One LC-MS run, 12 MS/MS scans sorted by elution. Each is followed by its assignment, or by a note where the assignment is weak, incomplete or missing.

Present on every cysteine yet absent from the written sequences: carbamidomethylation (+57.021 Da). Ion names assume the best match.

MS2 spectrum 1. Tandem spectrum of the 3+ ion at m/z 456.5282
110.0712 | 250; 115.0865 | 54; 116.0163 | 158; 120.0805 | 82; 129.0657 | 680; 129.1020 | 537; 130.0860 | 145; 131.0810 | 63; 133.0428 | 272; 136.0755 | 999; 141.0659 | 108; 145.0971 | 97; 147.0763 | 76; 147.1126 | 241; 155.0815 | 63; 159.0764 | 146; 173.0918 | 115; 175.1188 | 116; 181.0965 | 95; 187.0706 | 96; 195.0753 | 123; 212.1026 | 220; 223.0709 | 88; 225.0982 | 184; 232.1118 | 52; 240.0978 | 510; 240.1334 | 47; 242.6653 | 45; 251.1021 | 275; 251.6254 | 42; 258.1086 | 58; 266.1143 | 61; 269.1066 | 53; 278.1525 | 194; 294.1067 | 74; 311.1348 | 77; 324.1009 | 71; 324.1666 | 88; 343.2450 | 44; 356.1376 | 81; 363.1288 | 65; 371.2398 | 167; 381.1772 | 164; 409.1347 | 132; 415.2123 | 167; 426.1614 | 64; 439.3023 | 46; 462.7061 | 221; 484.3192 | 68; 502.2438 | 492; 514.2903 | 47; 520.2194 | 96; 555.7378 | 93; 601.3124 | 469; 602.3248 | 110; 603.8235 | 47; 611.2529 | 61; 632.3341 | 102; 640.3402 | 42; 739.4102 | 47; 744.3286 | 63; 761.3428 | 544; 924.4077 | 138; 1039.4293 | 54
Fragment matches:
| m/z | ion |
|---|---|
| 110.0712 | immonium H |
| 129.1020 | y1-18 |
| 130.0860 | y1-17 |
| 133.0428 | immonium C(cam) |
| 136.0755 | immonium Y |
| 147.1126 | y1 |
| 159.0764 | internal AD-28 |
| 187.0706 | internal AD |
| 225.0982 | internal SH |
| 240.0978 | b2-18 |
| 251.6254 | y4^2 |
| 258.1086 | b2 |
| 269.1066 | internal HM |
| 278.1525 | y2 |
| 311.1348 | b3-18 |
| 324.1009 | internal YC |
| 324.1666 | internal VSH |
| 356.1376 | internal SHM |
| 381.1772 | y6^2 |
| 415.2123 | y3 |
| 426.1614 | b4-18 |
| 462.7061 | y7^2 |
| 502.2438 | y4 |
| 520.2194 | y8^2 |
| 555.7378 | y9^2 |
| 601.3124 | y5 |
| 611.2529 | y10-17^2 |
| 761.3428 | y6 |
| 924.4077 | y7 |
| 1039.4293 | y8 |
First choice: EQADYCVSHMK (confidence 99%)
Precursor mass error: -1.3 ppm
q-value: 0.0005
Observed mass: 1366.563 Da

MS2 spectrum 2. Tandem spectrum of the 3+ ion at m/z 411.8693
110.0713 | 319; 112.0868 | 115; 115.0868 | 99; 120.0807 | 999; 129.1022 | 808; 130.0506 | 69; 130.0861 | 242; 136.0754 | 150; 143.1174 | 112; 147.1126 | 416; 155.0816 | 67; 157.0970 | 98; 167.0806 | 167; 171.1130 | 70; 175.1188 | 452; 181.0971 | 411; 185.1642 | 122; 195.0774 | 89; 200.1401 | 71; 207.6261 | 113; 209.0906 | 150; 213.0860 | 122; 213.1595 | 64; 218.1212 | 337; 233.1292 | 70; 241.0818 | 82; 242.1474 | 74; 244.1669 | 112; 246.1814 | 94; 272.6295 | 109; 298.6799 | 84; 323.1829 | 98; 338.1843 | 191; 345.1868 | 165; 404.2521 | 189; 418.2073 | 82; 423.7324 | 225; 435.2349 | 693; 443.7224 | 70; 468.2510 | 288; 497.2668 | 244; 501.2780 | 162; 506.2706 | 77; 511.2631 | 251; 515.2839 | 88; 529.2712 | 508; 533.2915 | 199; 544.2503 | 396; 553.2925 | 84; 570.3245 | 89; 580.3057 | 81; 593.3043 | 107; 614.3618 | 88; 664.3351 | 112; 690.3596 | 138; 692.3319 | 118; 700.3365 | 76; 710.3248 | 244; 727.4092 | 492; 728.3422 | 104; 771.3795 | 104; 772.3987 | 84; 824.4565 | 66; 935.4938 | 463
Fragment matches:
| m/z | ion |
|---|---|
| 112.0868 | immonium R-17 |
| 120.0807 | immonium F |
| 136.0754 | immonium Y |
| 175.1188 | y1 |
| 213.0860 | a2 |
| 218.1212 | y3^2 |
| 241.0818 | b2 |
| 272.6295 | b4^2 |
| 338.1843 | y2 |
| 418.2073 | y3-17 |
| 423.7324 | y7^2 |
| 435.2349 | y3 |
| 497.2668 | y8^2 |
| 506.2706 | y4 |
| 544.2503 | b4 |
| 593.3043 | y5 |
| 690.3596 | y6 |
| 700.3365 | a6 |
| 710.3248 | b6-18 |
| 728.3422 | b6 |
First choice: EE(-18.01)FRPSAPYR (confidence 50%); alternatively E(-18.01)EFRPSAPYR (confidence 40%)
Same sequence; the site is what is uncertain.
Observed mass: 1232.586 Da

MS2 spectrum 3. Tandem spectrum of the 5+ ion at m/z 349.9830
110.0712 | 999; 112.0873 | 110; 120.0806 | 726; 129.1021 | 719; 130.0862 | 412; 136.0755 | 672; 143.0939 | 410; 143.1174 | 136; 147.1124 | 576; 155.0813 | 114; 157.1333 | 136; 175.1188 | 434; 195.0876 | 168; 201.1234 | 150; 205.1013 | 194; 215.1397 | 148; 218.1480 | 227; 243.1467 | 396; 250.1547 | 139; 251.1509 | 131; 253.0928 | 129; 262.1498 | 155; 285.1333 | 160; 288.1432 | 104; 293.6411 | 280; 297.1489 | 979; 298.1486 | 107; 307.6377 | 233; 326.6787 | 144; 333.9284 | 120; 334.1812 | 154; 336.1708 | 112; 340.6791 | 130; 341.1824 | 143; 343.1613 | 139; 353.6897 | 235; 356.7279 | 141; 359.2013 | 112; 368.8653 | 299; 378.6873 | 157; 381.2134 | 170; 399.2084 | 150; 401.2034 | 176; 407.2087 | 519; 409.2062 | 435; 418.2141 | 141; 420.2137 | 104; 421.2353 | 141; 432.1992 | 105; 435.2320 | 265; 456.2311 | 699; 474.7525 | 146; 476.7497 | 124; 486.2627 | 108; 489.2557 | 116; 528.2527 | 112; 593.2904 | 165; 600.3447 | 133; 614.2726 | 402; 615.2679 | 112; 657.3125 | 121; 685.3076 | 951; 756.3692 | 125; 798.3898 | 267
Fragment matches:
| m/z | ion |
|---|---|
| 110.0712 | immonium H |
| 112.0873 | immonium R-17 |
| 175.1188 | y1 |
| 262.1498 | y2 |
| 288.1432 | y5-18^2 |
| 297.1489 | y5^2 |
| 307.6377 | b5^2 |
| 343.1613 | b6^2 |
| 353.6897 | y6^2 |
| 399.2084 | y3 |
| 409.2062 | y7-18^2 |
| 418.2141 | y7^2 |
| 456.2311 | y4 |
| 474.7525 | y8^2 |
| 593.2904 | y5 |
| 614.2726 | b5 |
| 657.3125 | a6 |
| 685.3076 | b6 |
| 798.3898 | b7 |
First choice: RNMT(-18.01)EALLELHGHSR (confidence 60%); alternatively RNMTE(-18.01)ALLELHGHSR (confidence 25%)
Same sequence; the site is what is uncertain.
Observed mass: 1744.879 Da

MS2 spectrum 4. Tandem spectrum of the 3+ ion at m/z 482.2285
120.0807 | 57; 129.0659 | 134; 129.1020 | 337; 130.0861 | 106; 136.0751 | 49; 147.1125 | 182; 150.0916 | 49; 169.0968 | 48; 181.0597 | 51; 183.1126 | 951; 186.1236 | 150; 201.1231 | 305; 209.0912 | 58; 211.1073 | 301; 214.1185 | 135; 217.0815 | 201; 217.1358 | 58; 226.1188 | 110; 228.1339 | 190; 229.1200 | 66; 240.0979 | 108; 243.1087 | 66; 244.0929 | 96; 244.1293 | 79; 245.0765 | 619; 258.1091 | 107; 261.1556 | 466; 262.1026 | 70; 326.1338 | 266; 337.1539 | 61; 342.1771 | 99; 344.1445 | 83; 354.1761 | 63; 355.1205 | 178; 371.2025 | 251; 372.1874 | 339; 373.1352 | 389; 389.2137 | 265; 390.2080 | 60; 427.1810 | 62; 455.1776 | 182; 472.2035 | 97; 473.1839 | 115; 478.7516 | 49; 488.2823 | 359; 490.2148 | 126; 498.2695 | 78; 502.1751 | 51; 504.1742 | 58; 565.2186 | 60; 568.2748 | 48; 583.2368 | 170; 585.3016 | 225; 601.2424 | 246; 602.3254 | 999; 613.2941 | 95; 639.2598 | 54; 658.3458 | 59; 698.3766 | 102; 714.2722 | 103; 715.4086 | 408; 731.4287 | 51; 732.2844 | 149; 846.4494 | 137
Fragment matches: no ion series assigned
First choice: unknown
Observed mass: 1443.664 Da

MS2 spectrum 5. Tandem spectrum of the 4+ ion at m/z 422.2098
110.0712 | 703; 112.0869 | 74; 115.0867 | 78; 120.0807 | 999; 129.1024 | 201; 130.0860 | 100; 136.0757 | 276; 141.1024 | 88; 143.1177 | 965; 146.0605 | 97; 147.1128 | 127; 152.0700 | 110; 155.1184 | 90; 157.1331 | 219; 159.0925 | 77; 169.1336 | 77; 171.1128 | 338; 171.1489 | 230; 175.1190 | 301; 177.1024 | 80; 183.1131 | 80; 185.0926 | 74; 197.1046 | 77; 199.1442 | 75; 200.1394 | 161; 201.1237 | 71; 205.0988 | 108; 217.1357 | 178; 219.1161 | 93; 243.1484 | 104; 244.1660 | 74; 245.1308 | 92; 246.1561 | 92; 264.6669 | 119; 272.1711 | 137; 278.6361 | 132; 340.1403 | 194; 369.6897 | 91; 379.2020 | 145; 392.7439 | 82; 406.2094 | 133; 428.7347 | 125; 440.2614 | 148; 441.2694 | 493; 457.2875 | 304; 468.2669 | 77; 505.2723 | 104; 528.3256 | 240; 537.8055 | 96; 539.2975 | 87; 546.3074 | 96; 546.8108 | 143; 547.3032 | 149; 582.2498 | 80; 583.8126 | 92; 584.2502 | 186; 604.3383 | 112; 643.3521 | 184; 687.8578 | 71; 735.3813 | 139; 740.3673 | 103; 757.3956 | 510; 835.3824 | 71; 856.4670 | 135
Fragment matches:
| m/z | ion |
|---|---|
| 110.0712 | immonium H |
| 112.0869 | immonium R-17 |
| 120.0807 | immonium F |
| 129.1024 | y1-18 |
| 130.0860 | y1-17 |
| 147.1128 | y1 |
| 159.0925 | immonium W |
| 244.1660 | y2 |
| 264.6669 | y5^2 |
| 340.1403 | b2 |
| 379.2020 | y7^2 |
| 406.2094 | parent-64^4 |
| 428.7347 | y8^2 |
| 440.2614 | y4-17 |
| 457.2875 | y4 |
| 528.3256 | y5 |
| 643.3521 | y6 |
| 740.3673 | y7-17 |
| 757.3956 | y7 |
| 856.4670 | y8 |
First choice: HW(+15.99)PFM(+15.99)VVNDAGRPK (confidence 45%); alternatively H(+15.99)WPFM(+15.99)VVNDAGRPK (confidence 10%); alternatively HW(+15.99)P(+15.99)FMVVNDAGRPK (confidence 10%)
Same sequence; the site is what is uncertain.
Observed mass: 1684.810 Da

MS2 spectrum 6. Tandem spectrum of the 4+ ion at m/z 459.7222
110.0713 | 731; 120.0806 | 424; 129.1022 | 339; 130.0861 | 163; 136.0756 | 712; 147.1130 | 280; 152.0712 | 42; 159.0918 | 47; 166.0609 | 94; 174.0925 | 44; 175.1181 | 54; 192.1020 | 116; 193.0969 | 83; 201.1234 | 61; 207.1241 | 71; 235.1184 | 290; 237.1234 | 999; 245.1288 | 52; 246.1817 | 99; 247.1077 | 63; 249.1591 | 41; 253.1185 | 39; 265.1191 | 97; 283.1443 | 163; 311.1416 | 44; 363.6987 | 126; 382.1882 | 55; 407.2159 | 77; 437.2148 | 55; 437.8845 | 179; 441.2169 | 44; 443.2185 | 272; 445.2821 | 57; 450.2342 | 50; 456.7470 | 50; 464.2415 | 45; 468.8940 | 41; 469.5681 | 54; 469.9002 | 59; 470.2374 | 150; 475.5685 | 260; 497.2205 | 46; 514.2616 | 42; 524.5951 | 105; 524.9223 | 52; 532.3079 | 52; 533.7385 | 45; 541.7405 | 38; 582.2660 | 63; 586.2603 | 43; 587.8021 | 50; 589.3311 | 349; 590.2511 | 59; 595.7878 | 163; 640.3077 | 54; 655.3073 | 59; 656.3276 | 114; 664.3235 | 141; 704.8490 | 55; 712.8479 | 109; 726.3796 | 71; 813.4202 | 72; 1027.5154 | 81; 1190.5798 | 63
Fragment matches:
| m/z | ion |
|---|---|
| 110.0713 | immonium H |
| 120.0806 | immonium F |
| 129.1022 | y1-18 |
| 130.0861 | y1-17 |
| 136.0756 | immonium Y |
| 147.1130 | y1 |
| 237.1234 | a2 |
| 245.1288 | internal FP |
| 246.1817 | y2 |
| 247.1077 | b2-18 |
| 265.1191 | b2 |
| 283.1443 | internal YF-28 |
| 311.1416 | internal YF |
| 363.6987 | y7^2 |
| 407.2159 | y8^2 |
| 443.2185 | y12^3 |
| 445.2821 | y4 |
| 456.7470 | y9^2 |
| 475.5685 | y13^3 |
| 514.2616 | y10^2 |
| 524.5951 | y14^3 |
| 532.3079 | y5 |
| 587.8021 | y11^2 |
| 589.3311 | y6 |
| 664.3235 | y12^2 |
| 712.8479 | y13^2 |
| 726.3796 | y7 |
| 813.4202 | y8 |
| 1027.5154 | y10 |
First choice: TYFPH(+15.99)FDVSHGSAQVK (confidence 45%); alternatively TYFP(+15.99)HFDVSHGSAQVK (confidence 20%)
Same sequence; the site is what is uncertain.
Observed mass: 1834.860 Da

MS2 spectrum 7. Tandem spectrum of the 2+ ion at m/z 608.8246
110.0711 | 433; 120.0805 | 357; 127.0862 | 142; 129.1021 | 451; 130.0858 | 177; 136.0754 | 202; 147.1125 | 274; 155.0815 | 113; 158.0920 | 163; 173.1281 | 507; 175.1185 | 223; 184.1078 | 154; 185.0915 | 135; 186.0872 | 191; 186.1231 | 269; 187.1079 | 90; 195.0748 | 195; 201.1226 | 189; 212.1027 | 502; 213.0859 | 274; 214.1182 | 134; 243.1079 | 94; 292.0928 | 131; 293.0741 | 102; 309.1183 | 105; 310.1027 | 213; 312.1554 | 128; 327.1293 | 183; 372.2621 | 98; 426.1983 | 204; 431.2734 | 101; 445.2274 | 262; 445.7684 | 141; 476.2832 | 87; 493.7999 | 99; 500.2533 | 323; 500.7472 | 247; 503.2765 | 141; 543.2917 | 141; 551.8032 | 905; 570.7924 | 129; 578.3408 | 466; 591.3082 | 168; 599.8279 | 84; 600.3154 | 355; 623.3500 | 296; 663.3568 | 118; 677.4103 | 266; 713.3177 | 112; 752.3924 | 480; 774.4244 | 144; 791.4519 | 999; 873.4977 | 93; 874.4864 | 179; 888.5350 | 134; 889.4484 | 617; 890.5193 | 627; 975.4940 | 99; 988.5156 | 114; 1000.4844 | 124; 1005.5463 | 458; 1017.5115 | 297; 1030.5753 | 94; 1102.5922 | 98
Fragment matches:
| m/z | ion |
|---|---|
| 120.0805 | immonium F |
| 129.1021 | y1-18 |
| 130.0858 | y1-17 |
| 147.1125 | y1 |
| 184.1078 | a2 |
| 185.0915 | internal PD-28 |
| 186.1231 | internal VN-28 |
| 195.0748 | b2-17 |
| 212.1027 | b2 |
| 213.0859 | internal PD |
| 214.1182 | internal VN |
| 309.1183 | b3-18 |
| 310.1027 | b3-17 |
| 312.1554 | internal PDV |
| 327.1293 | b3 |
| 426.1983 | b4 |
| 431.2734 | y3 |
| 445.7684 | y7^2 |
| 503.2765 | y8^2 |
| 543.2917 | y9-17^2 |
| 551.8032 | y9^2 |
| 578.3408 | y4 |
| 600.3154 | parent-17^2 |
| 677.4103 | y5 |
| 774.4244 | y6-17 |
| 791.4519 | y6 |
| 873.4977 | y7-17 |
| 890.5193 | y7 |
| 988.5156 | y8-17 |
| 1005.5463 | y8 |
| 1102.5922 | y9 |
First choice: NPDVNVFQRK (confidence 99%)
Precursor mass error: -1.1 ppm
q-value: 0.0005
Observed mass: 1215.635 Da
Cleavage: one end was not made by the enzyme

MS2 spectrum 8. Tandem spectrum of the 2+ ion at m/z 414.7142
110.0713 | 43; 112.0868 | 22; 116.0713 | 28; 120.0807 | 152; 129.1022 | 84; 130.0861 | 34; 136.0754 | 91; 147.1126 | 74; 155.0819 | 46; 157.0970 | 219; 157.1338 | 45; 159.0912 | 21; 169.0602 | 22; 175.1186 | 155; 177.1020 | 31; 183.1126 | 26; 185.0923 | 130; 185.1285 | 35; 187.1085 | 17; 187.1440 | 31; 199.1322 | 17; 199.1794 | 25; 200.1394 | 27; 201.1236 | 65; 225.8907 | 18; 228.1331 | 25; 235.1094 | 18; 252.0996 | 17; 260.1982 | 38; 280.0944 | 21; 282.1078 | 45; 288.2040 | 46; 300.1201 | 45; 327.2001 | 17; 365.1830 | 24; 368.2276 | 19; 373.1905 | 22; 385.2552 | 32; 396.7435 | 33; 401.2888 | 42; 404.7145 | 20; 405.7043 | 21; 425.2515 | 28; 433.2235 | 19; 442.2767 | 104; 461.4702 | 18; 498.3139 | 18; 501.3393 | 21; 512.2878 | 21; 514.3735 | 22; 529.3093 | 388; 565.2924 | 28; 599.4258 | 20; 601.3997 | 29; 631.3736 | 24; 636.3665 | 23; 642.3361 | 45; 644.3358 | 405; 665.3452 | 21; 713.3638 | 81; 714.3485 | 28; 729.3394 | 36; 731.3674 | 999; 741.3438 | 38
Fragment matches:
| m/z | ion |
|---|---|
| 112.0868 | immonium R-17 |
| 155.0819 | internal GP |
| 157.0970 | a2 |
| 175.1186 | y1 |
| 185.0923 | b2 |
| 282.1078 | b3-18 |
| 288.2040 | y2 |
| 300.1201 | b3 |
| 368.2276 | y3-17 |
| 385.2552 | y3 |
| 405.7043 | parent-18^2 |
| 425.2515 | y4-17 |
| 442.2767 | y4 |
| 512.2878 | y5-17 |
| 529.3093 | y5 |
| 644.3358 | y6 |
| 713.3638 | y7-18 |
| 731.3674 | y7 |
First choice: PSDSGPLR (confidence 99%)
Precursor mass error: +0.1 ppm
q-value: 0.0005
Observed mass: 827.414 Da
Cleavage: one end was not made by the enzyme

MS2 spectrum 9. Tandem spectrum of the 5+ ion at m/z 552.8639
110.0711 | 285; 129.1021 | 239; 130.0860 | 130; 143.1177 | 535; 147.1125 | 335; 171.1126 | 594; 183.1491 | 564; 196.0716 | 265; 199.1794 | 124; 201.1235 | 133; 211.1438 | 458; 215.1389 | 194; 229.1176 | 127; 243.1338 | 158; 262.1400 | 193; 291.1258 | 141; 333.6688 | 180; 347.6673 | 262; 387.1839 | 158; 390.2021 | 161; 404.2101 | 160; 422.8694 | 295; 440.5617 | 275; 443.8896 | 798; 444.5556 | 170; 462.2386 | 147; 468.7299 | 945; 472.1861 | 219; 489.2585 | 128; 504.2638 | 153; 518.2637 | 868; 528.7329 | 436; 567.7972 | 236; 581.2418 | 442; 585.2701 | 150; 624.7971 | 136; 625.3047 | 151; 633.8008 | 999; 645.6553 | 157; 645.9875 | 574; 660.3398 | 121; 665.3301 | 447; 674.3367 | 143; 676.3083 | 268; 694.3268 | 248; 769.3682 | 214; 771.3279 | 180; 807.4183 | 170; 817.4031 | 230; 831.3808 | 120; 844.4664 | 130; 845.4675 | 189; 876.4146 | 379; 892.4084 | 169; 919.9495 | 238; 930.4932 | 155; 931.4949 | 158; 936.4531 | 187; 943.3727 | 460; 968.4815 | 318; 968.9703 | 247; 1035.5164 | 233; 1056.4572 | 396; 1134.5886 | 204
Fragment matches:
| m/z | ion |
|---|---|
| 110.0711 | immonium H |
| 129.1021 | y1-18 |
| 130.0860 | y1-17 |
| 143.1177 | internal IG-28 |
| 147.1125 | y1 |
| 171.1126 | internal IG |
| 183.1491 | internal PL-28 |
| 201.1235 | internal EV-28 |
| 211.1438 | internal PL |
| 215.1389 | internal IE-28 |
| 229.1176 | internal EV |
| 243.1338 | internal IE |
| 262.1400 | y2 |
| 291.1258 | b5^2 |
| 347.6673 | b6^2 |
| 404.2101 | b7^2 |
| 422.8694 | y11^3 |
| 468.7299 | b8^2 |
| 472.1861 | y8^2 |
| 518.2637 | b9^2 |
| 528.7329 | y9^2 |
| 567.7972 | b10^2 |
| 581.2418 | b5 |
| 585.2701 | y10^2 |
| 624.7971 | y11-18^2 |
| 633.8008 | y11^2 |
| 665.3301 | b13-18^2 |
| 674.3367 | b13^2 |
| 676.3083 | b6-18 |
| 694.3268 | b6 |
| 771.3279 | y6 |
| 936.4531 | b8 |
| 943.3727 | y8 |
| 1035.5164 | b9 |
| 1056.4572 | y9 |
| 1134.5886 | b10 |
First choice: DGRDHIIEVVGS(-18.01)SM(+15.99)PLIGDHQDEDK (confidence 45%); alternatively DGRDHIIEVVGSS(-18.01)M(+15.99)PLIGDHQDEDK (confidence 45%)
Same sequence; the site is what is uncertain.
Observed mass: 2759.283 Da

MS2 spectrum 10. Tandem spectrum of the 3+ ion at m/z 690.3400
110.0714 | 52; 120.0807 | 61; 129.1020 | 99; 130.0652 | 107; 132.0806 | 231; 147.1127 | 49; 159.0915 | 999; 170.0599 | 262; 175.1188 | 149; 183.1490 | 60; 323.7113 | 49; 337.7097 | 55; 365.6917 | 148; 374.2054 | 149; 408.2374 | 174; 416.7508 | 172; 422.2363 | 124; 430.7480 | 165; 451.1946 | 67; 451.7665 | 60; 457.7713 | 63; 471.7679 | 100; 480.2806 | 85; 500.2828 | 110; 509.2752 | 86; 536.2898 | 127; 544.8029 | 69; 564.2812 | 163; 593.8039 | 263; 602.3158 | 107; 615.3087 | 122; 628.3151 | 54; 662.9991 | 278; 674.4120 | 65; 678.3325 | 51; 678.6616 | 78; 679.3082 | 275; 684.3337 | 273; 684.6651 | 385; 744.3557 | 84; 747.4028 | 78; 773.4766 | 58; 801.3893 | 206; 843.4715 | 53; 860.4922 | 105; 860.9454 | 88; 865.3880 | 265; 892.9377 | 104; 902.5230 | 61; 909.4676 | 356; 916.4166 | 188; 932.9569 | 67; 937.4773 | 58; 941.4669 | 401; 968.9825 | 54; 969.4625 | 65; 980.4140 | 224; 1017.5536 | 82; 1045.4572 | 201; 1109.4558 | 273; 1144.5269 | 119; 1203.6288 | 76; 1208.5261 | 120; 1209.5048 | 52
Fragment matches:
| m/z | ion |
|---|---|
| 110.0714 | immonium H |
| 159.0915 | immonium W |
| 175.1188 | y1 |
| 365.6917 | b6-17^2 |
| 374.2054 | b6^2 |
| 422.2363 | b7-17^2 |
| 430.7480 | b7^2 |
| 451.1946 | y3 |
| 471.7679 | b8-17^2 |
| 480.2806 | b8^2 |
| 500.2828 | y4-64 |
| 544.8029 | b9^2 |
| 564.2812 | y4 |
| 593.8039 | b10-17^2 |
| 602.3158 | b10^2 |
| 615.3087 | y5-64 |
| 674.4120 | internal PIRHGI |
| 679.3082 | y5 |
| 684.3337 | parent-17^3 |
| 684.6651 | parent-17^3+i |
| 744.3557 | b12-17^2 |
| 747.4028 | b6 |
| 801.3893 | y6-64 |
| 860.4922 | b7 |
| 860.9454 | y14-64^2 |
| 865.3880 | y6 |
| 892.9377 | y14^2 |
| 909.4676 | y15-64^2 |
| 916.4166 | y7-64 |
| 932.9569 | y15-17^2 |
| 941.4669 | y15^2 |
| 980.4140 | y7 |
| 1045.4572 | y8-64 |
| 1109.4558 | y8 |
| 1144.5269 | y9-64 |
| 1203.6288 | b10 |
| 1208.5261 | y9 |
First choice: WPIRHGIVEDWDLM(+15.99)ER as its M+1 isotope (confidence 99%)
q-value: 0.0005
Observed mass: 2067.998 Da (M+1 peak)

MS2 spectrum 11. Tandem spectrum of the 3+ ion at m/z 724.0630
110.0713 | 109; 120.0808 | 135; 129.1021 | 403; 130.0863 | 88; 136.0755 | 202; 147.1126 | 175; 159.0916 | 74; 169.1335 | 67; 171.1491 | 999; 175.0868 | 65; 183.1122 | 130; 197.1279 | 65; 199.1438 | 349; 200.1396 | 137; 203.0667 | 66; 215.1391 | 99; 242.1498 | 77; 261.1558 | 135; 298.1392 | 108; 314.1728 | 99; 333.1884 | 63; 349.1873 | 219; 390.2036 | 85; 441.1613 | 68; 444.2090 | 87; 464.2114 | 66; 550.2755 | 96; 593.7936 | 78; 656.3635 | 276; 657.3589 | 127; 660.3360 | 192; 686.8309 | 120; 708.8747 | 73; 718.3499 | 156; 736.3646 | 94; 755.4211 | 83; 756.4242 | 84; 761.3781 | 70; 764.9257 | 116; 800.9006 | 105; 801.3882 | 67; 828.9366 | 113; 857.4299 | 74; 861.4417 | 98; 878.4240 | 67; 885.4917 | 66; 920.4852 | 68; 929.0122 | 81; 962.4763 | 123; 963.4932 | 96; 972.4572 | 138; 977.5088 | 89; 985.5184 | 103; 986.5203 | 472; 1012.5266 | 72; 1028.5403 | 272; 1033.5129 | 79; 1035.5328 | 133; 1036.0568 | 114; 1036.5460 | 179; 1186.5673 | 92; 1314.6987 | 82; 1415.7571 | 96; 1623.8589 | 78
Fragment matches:
| m/z | ion |
|---|---|
| 129.1021 | y1-18 |
| 130.0863 | y1-17 |
| 147.1126 | y1 |
| 159.0916 | immonium W |
| 169.1335 | internal PV-28 |
| 171.1491 | a2 |
| 197.1279 | internal PV |
| 199.1438 | b2 |
| 203.0667 | internal DS |
| 215.1391 | internal LT |
| 242.1498 | internal LQ |
| 314.1728 | b3 |
| 349.1873 | y2 |
| 444.2090 | internal DSLQ |
| 464.2114 | y3 |
| 660.3360 | y5 |
| 755.4211 | b7 |
| 761.3781 | y6 |
| 764.9257 | y14^2 |
| 828.9366 | y15^2 |
| 885.4917 | y16^2 |
| 920.4852 | y17-17^2 |
| 929.0122 | y17^2 |
| 977.5088 | y18-18^2 |
| 986.5203 | y18^2 |
| 1012.5266 | b19^2 |
| 1028.5403 | y9 |
| 1036.0568 | y19^2 |
| 1314.6987 | y12 |
| 1415.7571 | y13 |
First choice: VVDSLQLTGTKPVATPVDW(+15.99)K (confidence 75%)
Observed mass: 2169.167 Da

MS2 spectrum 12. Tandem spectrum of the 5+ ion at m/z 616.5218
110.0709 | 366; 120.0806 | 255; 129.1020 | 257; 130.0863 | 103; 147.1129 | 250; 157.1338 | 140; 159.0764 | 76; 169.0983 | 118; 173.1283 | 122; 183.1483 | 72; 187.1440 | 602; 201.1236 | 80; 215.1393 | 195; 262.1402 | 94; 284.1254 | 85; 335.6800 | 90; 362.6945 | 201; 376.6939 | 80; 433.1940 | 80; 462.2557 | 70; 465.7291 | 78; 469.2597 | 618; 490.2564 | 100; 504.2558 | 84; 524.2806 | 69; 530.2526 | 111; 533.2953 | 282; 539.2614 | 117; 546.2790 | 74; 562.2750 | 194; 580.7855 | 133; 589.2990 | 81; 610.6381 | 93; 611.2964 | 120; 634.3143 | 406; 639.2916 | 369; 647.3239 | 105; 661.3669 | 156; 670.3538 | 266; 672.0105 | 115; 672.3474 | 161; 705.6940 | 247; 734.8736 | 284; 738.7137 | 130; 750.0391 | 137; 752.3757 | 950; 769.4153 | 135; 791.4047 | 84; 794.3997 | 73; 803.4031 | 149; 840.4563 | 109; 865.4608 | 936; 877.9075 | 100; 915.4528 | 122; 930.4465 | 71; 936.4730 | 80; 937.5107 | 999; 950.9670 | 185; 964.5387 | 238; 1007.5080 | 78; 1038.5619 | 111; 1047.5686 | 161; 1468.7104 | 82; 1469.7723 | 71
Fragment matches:
| m/z | ion |
|---|---|
| 110.0709 | immonium H |
| 120.0806 | immonium F |
| 129.1020 | y1-18 |
| 130.0863 | y1-17 |
| 147.1129 | y1 |
| 159.0764 | internal AS |
| 169.0983 | internal PA |
| 173.1283 | internal VT-28 |
| 187.1440 | internal TL-28 |
| 201.1236 | internal VT |
| 215.1393 | internal TL |
| 262.1402 | y2 |
| 284.1254 | internal PAD |
| 335.6800 | y6^2 |
| 376.6939 | b6^2 |
| 433.1940 | internal ASHH |
| 462.2557 | y4 |
| 469.2597 | y9^2 |
| 490.2564 | y14^3 |
| 524.2806 | b9-18^2 |
| 533.2953 | y5 |
| 610.6381 | y17^3 |
| 611.2964 | a5 |
| 634.3143 | y18^3 |
| 639.2916 | b5 |
| 670.3538 | y6 |
| 672.0105 | y19^3 |
| 672.3474 | y19^3+i |
| 705.6940 | y20^3 |
| 734.8736 | y14^2 |
| 738.7137 | y21^3 |
| 752.3757 | b6 |
| 769.4153 | y7 |
| 794.3997 | y15-18^2 |
| 803.4031 | y15^2 |
| 840.4563 | y8 |
| 865.4608 | b7 |
| 915.4528 | y17^2 |
| 937.5107 | y9 |
| 950.9670 | y18^2 |
| 964.5387 | b8 |
| 1007.5080 | y19^2 |
| 1038.5619 | y10 |
| 1047.5686 | b9-18 |
First choice: LLS(+27.99)HCLLVTLASHHPADFTPAVHASLDK (confidence 50%); alternatively (+27.99)-LLSHCLLVTLASHHPADFTPAVHASLDK (confidence 40%)
Same sequence; the site is what is uncertain.
Observed mass: 3077.573 Da

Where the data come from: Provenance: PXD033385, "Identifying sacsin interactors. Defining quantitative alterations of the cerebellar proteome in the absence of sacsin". Species listed for the study: Homo sapiens and Mus musculus. Sample details: strain: C57BL/6; material: cerebellum; genotype: Sacs knockout; extract: whole tissue lysate (8 M urea); method: Orbitrap Exploris 480. Protein digestion was performed with trypsin. Peptide fragmentation: HCD.